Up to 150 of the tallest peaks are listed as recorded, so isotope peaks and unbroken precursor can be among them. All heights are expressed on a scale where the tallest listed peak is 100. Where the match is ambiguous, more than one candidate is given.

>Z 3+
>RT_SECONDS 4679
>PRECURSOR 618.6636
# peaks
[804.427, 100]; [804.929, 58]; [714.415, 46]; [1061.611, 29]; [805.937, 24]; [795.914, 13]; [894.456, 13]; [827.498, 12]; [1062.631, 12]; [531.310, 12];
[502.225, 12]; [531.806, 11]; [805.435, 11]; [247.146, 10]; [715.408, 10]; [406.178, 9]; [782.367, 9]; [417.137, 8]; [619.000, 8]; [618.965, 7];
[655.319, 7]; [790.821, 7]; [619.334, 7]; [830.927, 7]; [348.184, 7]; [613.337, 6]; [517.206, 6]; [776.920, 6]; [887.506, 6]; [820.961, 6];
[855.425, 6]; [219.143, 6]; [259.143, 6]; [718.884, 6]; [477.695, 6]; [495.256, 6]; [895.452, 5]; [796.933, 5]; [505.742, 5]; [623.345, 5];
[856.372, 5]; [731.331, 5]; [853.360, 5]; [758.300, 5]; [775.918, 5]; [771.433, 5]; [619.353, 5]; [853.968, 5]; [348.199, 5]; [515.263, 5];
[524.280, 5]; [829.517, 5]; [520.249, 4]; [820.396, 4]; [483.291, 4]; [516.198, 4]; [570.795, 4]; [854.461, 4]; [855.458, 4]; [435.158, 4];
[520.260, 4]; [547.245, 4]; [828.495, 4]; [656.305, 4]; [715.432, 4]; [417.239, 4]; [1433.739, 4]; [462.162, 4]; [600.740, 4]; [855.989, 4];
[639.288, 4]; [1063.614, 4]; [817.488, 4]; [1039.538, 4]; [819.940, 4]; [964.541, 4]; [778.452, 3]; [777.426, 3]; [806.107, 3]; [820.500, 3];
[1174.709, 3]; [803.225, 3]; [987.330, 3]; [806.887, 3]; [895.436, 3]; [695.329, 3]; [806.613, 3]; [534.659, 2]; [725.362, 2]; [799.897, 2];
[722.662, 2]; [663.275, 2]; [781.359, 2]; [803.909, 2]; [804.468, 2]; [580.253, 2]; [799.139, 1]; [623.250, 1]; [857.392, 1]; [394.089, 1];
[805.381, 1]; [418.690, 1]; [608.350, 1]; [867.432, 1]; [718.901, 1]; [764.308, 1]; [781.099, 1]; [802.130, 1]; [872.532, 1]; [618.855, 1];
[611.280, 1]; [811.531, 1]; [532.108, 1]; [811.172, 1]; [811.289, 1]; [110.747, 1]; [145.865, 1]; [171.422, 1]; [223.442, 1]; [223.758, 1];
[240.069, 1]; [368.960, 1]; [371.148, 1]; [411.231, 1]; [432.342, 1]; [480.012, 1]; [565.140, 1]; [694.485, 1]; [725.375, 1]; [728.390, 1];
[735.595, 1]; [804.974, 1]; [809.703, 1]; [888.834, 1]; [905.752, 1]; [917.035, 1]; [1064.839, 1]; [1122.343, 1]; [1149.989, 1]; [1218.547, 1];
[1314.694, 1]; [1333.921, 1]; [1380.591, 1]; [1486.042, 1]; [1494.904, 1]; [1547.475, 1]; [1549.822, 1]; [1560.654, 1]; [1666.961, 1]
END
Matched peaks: y(3) +EIR = 417.239, y(6) +PSL = 714.415, y(7) +L = 827.498, y(9) +PH = 1061.611, y(9)++ = 531.310, y(10) +L = 1174.709, y(12)++ +DF = 718.901, y(13)++ +N = 775.918, y(14)++ +G = 804.427, y(15)++ +V = 853.968, b(2) +FV = 247.146, b(10)++ = 570.795, y(14)-NH3++ = 795.914, b(6)-NH3 = 663.275, b(9)-NH3++ = 505.742, y(9)++ iso1 = 531.806, y(14)++ iso1 = 804.929, y(14)++ iso2 = 805.435, y(7) iso1 = 828.495
Ranking:
- FVGNDFLPHLPSLEIR (99%)
Molecular formula: C87H132N22O23 | Intensity explained: 43% | Bond coverage: 9 of 15 | Protein match: 5'-3' exoribonuclease 2 (XRN2, Q9H0D6) | Location: 341-356 | Measured neutral mass: 1852.969 Da | Residues the ladder does not order: D5-F6, P8-H9, P11-L13, E14-R16

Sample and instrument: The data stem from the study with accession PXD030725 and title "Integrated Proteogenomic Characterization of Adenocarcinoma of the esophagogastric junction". Sample source (organism): Homo sapiens. The sample: material: esophagogastric junction tissue. The protease used was trypsin. Run on autoflex.